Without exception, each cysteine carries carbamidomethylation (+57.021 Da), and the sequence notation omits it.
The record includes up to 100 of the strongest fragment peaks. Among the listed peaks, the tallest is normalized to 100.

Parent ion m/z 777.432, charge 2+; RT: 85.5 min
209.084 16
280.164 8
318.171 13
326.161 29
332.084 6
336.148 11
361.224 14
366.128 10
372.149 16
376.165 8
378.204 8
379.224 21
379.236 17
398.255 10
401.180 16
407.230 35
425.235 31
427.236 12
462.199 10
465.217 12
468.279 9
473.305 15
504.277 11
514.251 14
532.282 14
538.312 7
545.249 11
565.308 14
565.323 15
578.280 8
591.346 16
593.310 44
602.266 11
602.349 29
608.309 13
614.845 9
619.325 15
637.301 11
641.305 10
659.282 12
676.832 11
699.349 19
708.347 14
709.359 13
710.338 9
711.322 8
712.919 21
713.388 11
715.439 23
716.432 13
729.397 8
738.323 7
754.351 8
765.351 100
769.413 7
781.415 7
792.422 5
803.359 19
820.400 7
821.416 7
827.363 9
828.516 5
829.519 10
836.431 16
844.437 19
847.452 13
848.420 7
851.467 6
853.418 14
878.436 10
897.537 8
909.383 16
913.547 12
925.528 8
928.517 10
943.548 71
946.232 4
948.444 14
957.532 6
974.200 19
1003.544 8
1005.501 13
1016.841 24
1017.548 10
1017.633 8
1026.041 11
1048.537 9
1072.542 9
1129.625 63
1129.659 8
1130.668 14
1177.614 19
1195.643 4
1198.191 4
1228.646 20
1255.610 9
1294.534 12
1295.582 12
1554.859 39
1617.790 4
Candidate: EPVVWDILENVIK (confidence 0.99)
Mods: none; Theoretical neutral mass: 1552.8501 Da; Matched intensity: 27%; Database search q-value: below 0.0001; Order not shown by the fragments: P2-V3, N10-K13
Annotated peaks:
y8: 943.55
y9: 1129.63
b5-H2O: 593.31
b4-H2O: 407.23
b4: 425.24
y5: 602.35
y6: 715.44
y12^2: 712.92
internal-VWD: 401.18
y4: 473.31
y9^2: 565.32
b6-H2O: 708.35
y10^2: 614.85
y8-H2O: 925.53
b7-H2O: 821.42
y7: 828.52

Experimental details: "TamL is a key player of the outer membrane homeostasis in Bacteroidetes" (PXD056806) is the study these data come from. Species of origin: Flavobacterium johnsoniae. The study asks what the TamA-like lipoprotein TamL does in the Bacteroidota Flavobacterium johnsoniae, using an IPTG-controlled TamL depletion strain. Cells were grown with IPTG (TamL expressed) or without it (TamL depleted), and outer membrane fractions and outer membrane vesicles were compared by label-free proteomics, with lipidomics and pull-downs as further analyses. Experimental condition: medium: CYE medium. Proteins were proteolysed with trypsin. Spectra from timsTOF Pro.